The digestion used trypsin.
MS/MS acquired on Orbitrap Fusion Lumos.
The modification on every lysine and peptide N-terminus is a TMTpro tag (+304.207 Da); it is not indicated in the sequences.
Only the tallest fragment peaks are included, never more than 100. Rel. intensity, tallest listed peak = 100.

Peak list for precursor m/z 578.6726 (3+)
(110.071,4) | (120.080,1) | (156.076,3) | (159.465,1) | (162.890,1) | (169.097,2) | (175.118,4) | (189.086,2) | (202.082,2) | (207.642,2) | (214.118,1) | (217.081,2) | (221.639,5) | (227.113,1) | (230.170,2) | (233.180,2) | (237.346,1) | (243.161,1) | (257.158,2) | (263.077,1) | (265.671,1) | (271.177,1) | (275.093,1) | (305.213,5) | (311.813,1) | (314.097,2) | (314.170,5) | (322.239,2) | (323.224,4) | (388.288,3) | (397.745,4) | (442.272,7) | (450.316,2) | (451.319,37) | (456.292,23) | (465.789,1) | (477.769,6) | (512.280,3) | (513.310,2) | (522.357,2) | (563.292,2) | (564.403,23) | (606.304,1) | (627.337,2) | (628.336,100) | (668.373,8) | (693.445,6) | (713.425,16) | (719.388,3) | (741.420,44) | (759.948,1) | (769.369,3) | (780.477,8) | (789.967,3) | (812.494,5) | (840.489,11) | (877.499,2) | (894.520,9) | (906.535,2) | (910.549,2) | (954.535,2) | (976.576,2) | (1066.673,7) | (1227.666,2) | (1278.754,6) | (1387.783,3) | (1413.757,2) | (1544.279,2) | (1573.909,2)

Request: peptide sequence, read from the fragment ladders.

The precursor has m/z 578.6726 and charge 3+, which gives a neutral mass of 1732.996 Da.

y fragments, read from the C-terminus, starting with one water and one proton (19.018):
y1 451.319: +432.301 = K(+304.21)
y2 564.403: +113.084 = L/I
y3 693.445: +129.042 = E
y4 780.477: +87.032 = S
y5 894.520: +114.043 = N
Delta (MH+ - last y): 839.48 = an unresolved gap

b-ion ladder, read starting at the N-terminus, from a single proton (1.007):
b1 442.272: +441.265 = H with the terminal +304.21
b2 513.310: +71.038 = A
b3 628.336: +115.026 = D
b4 741.420: +113.084 = L/I
b5 840.489: +99.069 = V
b6 954.535: +114.046 = N

Peptide match HADLVNSELK; calc. mass 1732.997 Da. The steps do not tell L from I, so the letters chosen there are not shown by the ladders.

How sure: firm, 99%
Labelled peaks: immonium H = 110.071; internal SE-CO = 189.086; internal NS = 202.082; internal VN = 214.118; internal SE = 217.081; b1 2+ = 221.639; b2 2+ = 257.158; tag ion = 305.213; b1 = 442.272; y1 = 451.319; b6 2+ = 477.769; b7-H2O 2+ = 512.280; b2 = 513.310; y2 = 564.403; b3 = 628.336; y3 = 693.445; a4 = 713.425; b4 = 741.420; y4 = 780.477; a5 = 812.494; b5 = 840.489; y5-NH3 = 877.499; y5 = 894.520; b6 = 954.535